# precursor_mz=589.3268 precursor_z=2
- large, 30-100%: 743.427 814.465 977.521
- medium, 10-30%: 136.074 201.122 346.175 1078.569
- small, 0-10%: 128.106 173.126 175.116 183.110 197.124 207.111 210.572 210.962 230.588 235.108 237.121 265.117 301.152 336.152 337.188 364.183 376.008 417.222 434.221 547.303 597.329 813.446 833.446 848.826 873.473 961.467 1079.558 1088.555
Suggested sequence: VTYAPVISAEK, probability 0.99
Modifications: none; Chemical formula: C54H88N12O17; Mass error: +0.0 ppm; Bonds covered: 6 of 10; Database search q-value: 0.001; Specificity: one end was not made by the enzyme; Order not shown by the fragments: P5-V6, S8-K11
What each peak is:
y7+ 743.427
y9+ 977.521
y8+ 814.465
b3-H2O+ 346.175
b2+ 201.122
y10+ 1078.569
Imm-Y 136.074
a2+ 173.126
y4+ 434.221
y5+ 547.303
b8-H2O+ 813.446
int. TY 265.117
int. TY-CO 237.121
b3+ 364.183
b2-H2O+ 183.110
int. TYA 336.152
int. YA 235.108
int. YA-CO 207.111

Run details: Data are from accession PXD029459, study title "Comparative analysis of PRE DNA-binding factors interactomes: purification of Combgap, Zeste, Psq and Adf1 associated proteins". The sample comes from Drosophila melanogaster. Recorded for this sample: strain: S2 cells; material: nuclear extract; extract: immunoprecipitation eluate. Proteins were proteolysed with trypsin. The mass spectrometer was Orbitrap Fusion Lumos.